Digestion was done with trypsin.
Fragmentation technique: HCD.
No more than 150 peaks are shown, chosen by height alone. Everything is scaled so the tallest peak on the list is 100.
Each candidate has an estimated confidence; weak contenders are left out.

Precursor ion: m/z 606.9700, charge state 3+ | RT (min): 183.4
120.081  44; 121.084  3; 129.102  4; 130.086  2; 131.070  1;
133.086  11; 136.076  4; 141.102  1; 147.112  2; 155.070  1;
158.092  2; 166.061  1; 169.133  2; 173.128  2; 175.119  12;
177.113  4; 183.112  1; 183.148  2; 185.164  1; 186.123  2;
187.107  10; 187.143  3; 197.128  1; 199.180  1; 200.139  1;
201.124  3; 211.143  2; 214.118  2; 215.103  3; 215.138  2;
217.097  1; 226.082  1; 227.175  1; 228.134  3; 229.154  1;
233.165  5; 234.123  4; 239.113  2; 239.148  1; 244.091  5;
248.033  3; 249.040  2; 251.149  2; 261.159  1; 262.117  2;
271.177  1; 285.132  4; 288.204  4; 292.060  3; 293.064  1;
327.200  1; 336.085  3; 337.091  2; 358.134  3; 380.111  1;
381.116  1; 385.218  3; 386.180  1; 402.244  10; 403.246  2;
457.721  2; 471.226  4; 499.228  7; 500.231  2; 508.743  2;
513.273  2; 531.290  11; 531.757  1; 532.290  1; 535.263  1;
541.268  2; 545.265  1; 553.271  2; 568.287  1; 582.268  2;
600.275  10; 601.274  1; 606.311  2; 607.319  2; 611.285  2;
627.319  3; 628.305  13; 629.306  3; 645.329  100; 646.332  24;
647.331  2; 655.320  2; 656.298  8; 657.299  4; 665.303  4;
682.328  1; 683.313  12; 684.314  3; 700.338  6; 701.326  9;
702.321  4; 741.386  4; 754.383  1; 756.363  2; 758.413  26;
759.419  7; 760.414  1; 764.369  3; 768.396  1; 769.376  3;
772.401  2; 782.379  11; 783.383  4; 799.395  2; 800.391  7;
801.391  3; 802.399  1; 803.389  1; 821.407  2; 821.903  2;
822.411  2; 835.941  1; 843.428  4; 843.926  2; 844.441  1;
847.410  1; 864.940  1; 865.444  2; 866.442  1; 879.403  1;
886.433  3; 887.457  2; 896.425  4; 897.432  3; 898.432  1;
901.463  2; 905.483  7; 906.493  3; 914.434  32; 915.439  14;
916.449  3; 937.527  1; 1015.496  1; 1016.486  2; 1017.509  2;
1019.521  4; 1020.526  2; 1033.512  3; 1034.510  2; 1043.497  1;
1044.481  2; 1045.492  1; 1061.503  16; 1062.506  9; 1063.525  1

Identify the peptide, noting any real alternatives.
DVFHTTVNFINQ[+0.9840]NLR
Chance of being right: 0.85

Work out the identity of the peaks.
imm F	120.081
imm F isotope	121.084
y1-17	158.092
TV-28 internal	173.128
y1	175.119
TV-18 internal	183.112
VN-28 internal	186.123
a2	187.107
IN-28 internal	200.139
TV internal	201.124
VN internal	214.118
b2	215.103
IN internal	228.134
FI-28 internal	233.165
NF-28 internal	234.123
HT internal	239.113
NQ[+0.9840] internal	244.091
FI internal	261.159
NF internal	262.117
y2-17	271.177
FH internal	285.132
y2	288.204
NQ[+0.9840]N internal	358.134
y3-17	385.218
FHT internal	386.180
y3	402.244
y3 isotope	403.246
b8^2+	457.721
b4	499.228
b4 isotope	500.231
y4-18	513.273
y4	531.290
y4 isotope	532.290
b5-18	582.268
b5	600.275
b5 isotope	601.274
y5-17	628.305
y5-17 isotope	629.306
y5	645.329
y5 isotope	646.332
y5 2nd isotope	647.331
b6-18	683.313
b6-18 isotope	684.314
b12-18^2+	700.338
b6	701.326
y6-17	741.386
y6	758.413
y6 isotope	759.419
a7	772.401
b7-18	782.379
b7-18 isotope	783.383
b7	800.391
b7 isotope	801.391
b7 2nd isotope	802.399
b8-18	896.425
b8-18 isotope	897.432
b8-18 2nd isotope	898.432
y7	905.483
y7 isotope	906.493
b8	914.434
b8 isotope	915.439
b8 2nd isotope	916.449
y8	1019.521
y8 isotope	1020.526
a9	1033.512
a9 isotope	1034.510
b9-18	1043.497
b9-17	1044.481
b9-17 isotope	1045.492
b9	1061.503
b9 isotope	1062.506

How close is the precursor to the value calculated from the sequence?
The deviation from the calculated m/z of 606.9760 is -9.8 ppm.

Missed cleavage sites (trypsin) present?
Missed sites: 0.

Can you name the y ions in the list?
y1, y2, y3, y4, y5, y6, y7 and y8.

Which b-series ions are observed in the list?
b2, b4, b5, b6, b7, b8 and b9.